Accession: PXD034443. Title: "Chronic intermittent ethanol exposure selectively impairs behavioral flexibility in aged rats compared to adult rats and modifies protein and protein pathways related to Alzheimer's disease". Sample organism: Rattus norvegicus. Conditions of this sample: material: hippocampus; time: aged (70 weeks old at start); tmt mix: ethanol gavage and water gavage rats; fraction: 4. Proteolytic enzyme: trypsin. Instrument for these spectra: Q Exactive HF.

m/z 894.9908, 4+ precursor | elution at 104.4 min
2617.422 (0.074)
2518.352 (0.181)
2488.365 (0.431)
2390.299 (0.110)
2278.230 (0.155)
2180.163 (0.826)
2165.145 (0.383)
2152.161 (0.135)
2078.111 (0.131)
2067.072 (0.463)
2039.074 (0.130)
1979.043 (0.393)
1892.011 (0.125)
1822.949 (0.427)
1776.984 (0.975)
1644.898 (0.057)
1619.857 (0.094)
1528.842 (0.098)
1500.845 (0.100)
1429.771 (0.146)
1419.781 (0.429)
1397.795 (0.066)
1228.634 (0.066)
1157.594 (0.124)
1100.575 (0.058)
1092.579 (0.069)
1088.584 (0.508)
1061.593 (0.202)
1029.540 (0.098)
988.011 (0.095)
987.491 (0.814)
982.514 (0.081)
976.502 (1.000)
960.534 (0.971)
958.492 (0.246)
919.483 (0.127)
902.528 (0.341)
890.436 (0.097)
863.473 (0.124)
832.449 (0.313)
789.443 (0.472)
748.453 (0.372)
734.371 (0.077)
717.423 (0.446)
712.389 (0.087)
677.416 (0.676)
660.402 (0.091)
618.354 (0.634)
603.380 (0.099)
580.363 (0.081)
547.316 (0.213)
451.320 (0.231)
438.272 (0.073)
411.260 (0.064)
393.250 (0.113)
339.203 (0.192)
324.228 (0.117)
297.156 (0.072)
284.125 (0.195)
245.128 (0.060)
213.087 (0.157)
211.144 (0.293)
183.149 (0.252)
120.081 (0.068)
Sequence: [TMTpro]-GGQAVDSGIPLLSVSDPFIPLQVPDAPEK[TMTpro] and a sodium ion in place of a proton (+21.982 Da), position not fixed by the fragments
Assignment confidence: fairly high
Alternatives: nothing close
Protein match: AP2-associated protein kinase 1 (Aak1, P0C1X8); Protein positions: 763-791; Protein's organism: Rattus norvegicus; Measured neutral mass: 3575.934 Da
Fragment annotation:
imm. F: 120.081
int. IP-CO: 183.149
int. IP: 211.144
int. PD: 213.087
int. PF: 245.128
int. PDA: 284.125
int. IPL: 324.228
int. PLQ: 339.203
int. PLLS: 411.260
int. PLQV: 438.272
y1: 451.320
b3: 547.316
y2: 580.363
b4: 618.354
y3: 677.416
b5: 717.423
y4: 748.453
b6: 832.449
y5: 863.473
b7: 919.483
b8-H2O: 958.492
y6: 960.534
b8: 976.502
y10: 1397.795
b16: 1822.949
y14: 1892.011
y15: 1979.043
a18: 2039.074
b18: 2067.072
y16: 2078.111
a19: 2152.161
y17: 2165.145
b19: 2180.163
y18: 2278.230
b21: 2390.299
y20: 2488.365
b22: 2518.352
b23: 2617.422